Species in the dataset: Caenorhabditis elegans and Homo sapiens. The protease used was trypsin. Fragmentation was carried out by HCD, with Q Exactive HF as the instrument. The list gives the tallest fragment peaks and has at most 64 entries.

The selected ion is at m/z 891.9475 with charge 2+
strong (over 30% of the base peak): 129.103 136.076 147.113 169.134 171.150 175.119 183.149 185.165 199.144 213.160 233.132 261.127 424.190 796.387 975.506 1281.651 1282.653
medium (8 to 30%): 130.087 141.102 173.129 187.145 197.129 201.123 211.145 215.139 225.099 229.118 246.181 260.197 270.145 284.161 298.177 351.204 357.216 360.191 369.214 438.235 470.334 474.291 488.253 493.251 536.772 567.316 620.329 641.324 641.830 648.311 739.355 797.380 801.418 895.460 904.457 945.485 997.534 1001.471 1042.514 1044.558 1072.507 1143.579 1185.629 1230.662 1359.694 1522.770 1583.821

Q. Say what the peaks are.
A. 147.113 is y1 +K, 246.181 is y2 +V, 474.291 is y4 +VE, 945.485 is y8, 1044.558 is y9 +V, 1230.662 is y11 +SV, 1359.694 is y12 +E, 1522.770 is y13 +Y, 261.127 is b2 +M(+15.99)L, 424.190 is b3 +Y, 129.103 is y1-H2O, 130.087 is y1-NH3, 357.216 is y3-H2O, 197.129 is b2-CH4SO, 360.191 is b3-CH4SO, 233.132 is a2, 136.076 is immonium Y

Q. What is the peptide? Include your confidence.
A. M(+15.99)LYESVVDNELVEVK [0.99]